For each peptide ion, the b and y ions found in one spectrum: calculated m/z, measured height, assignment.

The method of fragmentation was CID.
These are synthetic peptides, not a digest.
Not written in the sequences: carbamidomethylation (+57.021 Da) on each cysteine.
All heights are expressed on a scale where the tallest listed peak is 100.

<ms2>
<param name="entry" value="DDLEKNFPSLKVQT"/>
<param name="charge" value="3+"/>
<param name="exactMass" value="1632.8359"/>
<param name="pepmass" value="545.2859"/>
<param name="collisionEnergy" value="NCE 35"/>
<mass>231.061 238.147 248.124 294.689 301.145 338.205 344.145 347.193 358.167 473.188 475.287 517.287 523.743 580.285 581.335 588.372 601.283 644.333 645.856 675.404 693.867 702.398 715.326 757.896 772.456 862.394 919.525 959.447 1033.568 1046.479 1159.563 1161.663 1287.658 1386.726</mass>
<y>25 1 2 1 1 1 17 3 2 17 16 3 7 7 16 17 7 3 39 46 86 44 36 77 55 100 1 1 1 1 2 1 1 1</y>
<label>"b2" "y4^2+" "y2" "y5^2+" "b5^2+" "y6^2+" "b3" "y3" "b6^2+" "b4" "y4" "y9^2+" "b9^2+" "b10^2+" "y10^2+" "y5" "b5" "b11^2+" "y11^2+" "y6" "b12^2+" "y12^2+" "b6" "b13^2+" "y7" "b7" "y8" "b8" "y9" "b9" "b10" "y10" "b11" "b12"</label>
</ms2>

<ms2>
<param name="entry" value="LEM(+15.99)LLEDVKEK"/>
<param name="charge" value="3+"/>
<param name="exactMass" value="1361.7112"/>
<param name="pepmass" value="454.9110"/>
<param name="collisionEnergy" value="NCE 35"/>
<mass>138.581 147.113 202.629 243.134 252.163 276.155 309.676 374.198 390.169 404.250 430.740 487.282 503.253 503.319 544.289 560.800 608.810 616.337 618.346 625.321 745.380 747.388 860.407 860.472 959.475 973.556 1087.570</mass>
<y>1 2 1 24 25 3 9 10 7 6 12 15 15 15 1 100 4 32 16 62 3 13 11 11 1 1 1</y>
<label>"y2^2+" "y1" "y3^2+" "b2" "y4^2+" "y2" "y5^2+" "y6^2+" "b3" "y3" "y7^2+" "y8^2+" "b4" "y4" "b9^2+" "y9^2+" "b10^2+" "b5" "y5" "y10^2+" "b6" "y6" "b7" "y7" "b8" "y8" "b9"</label>
</ms2>

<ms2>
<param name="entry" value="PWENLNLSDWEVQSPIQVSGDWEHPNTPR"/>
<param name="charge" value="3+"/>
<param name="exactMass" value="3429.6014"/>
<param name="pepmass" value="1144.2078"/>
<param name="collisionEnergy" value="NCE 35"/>
<mass>361.191 373.219 413.182 425.712 487.262 518.752 527.225 576.265 584.315 640.309 648.292 697.826 721.374 754.352 761.855 818.397 850.417 866.924 867.436 910.440 954.468 974.469 1024.003 1036.496 1069.495 1088.525 1151.523 1181.564 1208.544 1239.078 1255.574 1282.594 1295.576 1339.136 1384.617 1394.645 1396.157 1424.154 1452.699 1472.680 1483.685 1509.721 1522.703 1529.702 1574.242 1580.226 1611.744 1628.752 1635.787 1667.282 1698.776 1732.840 1795.829 1819.872 1908.913 1947.931</mass>
<y>1 1 6 1 2 8 5 1 45 12 12 6 21 6 6 2 21 21 28 39 3 7 17 17 18 18 2 52 10 19 5 100 31 41 8 12 39 17 20 1 9 39 6 2 51 3 8 1 1 3 6 10 1 6 3 1</y>
<label>"y6^2+" "y3" "b3" "y7^2+" "y4" "y8^2+" "b4" "y9^2+" "y5" "b5" "y11^2+" "y12^2+" "y6" "b6" "y13^2+" "y14^2+" "y7" "y15^2+" "b7" "y16^2+" "b8" "y17^2+" "y18^2+" "y8" "b9" "y19^2+" "y9" "y20^2+" "y10" "y21^2+" "b10" "y22^2+" "y11" "y23^2+" "b11" "y12" "y24^2+" "b24^2+" "y25^2+" "b25^2+" "b12" "y26^2+" "y13" "b26^2+" "y27^2+" "b27^2+" "b13" "b28^2+" "y14" "y28^2+" "b14" "y15" "b15" "y16" "b16" "y17"</label>
</ms2>

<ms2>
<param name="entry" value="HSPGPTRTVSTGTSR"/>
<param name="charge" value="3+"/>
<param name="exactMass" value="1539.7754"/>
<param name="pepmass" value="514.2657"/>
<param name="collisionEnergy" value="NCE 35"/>
<mass>175.119 182.103 190.090 225.098 262.151 354.188 363.199 367.191 379.172 404.712 417.714 420.220 467.249 510.765 521.268 561.289 577.273 581.812 589.799 608.300 610.323 640.323 658.849 683.839 702.365 707.368 808.416</mass>
<y>1 1 1 13 1 1 1 1 1 1 1 1 1 1 1 1 1 1 1 1 2 1 100 1 19 7 1</y>
<label>"y1" "y3^2+" "b4^2+" "b2" "y2" "y7^2+" "y3" "b7^2+" "b4" "y8^2+" "b8^2+" "y4" "b9^2+" "b10^2+" "y5" "b11^2+" "b6" "y11^2+" "b12^2+" "y6" "y12^2+" "b13^2+" "y13^2+" "b14^2+" "y14^2+" "y7" "y8"</label>
</ms2>

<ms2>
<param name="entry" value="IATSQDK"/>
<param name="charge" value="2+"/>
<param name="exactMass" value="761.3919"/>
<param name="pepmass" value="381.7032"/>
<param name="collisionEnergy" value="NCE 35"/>
<mass>147.113 185.128 239.119 262.140 286.176 289.643 325.161 373.208 390.198 477.230 501.267 578.278 616.294 649.315</mass>
<y>1 18 1 1 2 1 1 100 1 3 1 51 1 8</y>
<label>"y1" "b2" "y4^2+" "y2" "b3" "y5^2+" "y6^2+" "b4" "y3" "y4" "b5" "y5" "b6" "y6"</label>
</ms2>

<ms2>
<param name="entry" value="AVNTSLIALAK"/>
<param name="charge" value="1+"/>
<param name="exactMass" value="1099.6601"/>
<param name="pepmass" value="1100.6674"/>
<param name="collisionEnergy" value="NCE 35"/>
<mass>331.234 386.203 402.271 473.235 515.355 586.320 628.439 699.404 715.471 770.441 816.519 883.525 930.562 954.562 1029.630</mass>
<y>6 8 49 7 36 20 24 38 15 100 14 85 26 52 1</y>
<label>"y3" "b4" "y4" "b5" "y5" "b6" "y6" "b7" "y7" "b8" "y8" "b9" "y9" "b10" "y10"</label>
</ms2>

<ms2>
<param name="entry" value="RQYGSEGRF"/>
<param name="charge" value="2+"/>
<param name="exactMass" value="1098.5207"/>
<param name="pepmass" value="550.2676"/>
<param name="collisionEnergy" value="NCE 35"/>
<mass>166.086 253.130 285.167 322.187 361.167 379.209 408.188 448.230 467.728 472.217 505.252 508.251 592.284 595.283 652.305 721.326 778.348 815.368 934.449 943.427</mass>
<y>3 1 7 5 1 100 1 9 52 2 7 4 10 2 6 100 13 15 1 25</y>
<label>"y1" "b4^2+" "b2" "y2" "b6^2+" "y3" "y7^2+" "b3" "b8^2+" "y8^2+" "b4" "y4" "b5" "y5" "y6" "b6" "b7" "y7" "b8" "y8"</label>
</ms2>

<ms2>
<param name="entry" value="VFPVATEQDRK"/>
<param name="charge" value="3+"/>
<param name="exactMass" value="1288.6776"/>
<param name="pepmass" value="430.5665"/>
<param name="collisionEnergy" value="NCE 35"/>
<mass>147.113 152.111 209.624 247.144 303.214 338.175 344.197 388.698 418.241 424.217 443.265 473.751 514.302 522.278 546.299 572.293 595.812 675.342 744.393 776.390 872.451 987.478</mass>
<y>1 1 1 24 1 1 1 1 1 2 1 1 1 100 1 1 2 1 1 1 1 1</y>
<label>"y1" "y2^2+" "y3^2+" "b2" "y2" "y5^2+" "b3" "y6^2+" "y3" "y7^2+" "b4" "y8^2+" "b5" "y9^2+" "y4" "b10^2+" "y10^2+" "y5" "b7" "y6" "b8" "b9"</label>
</ms2>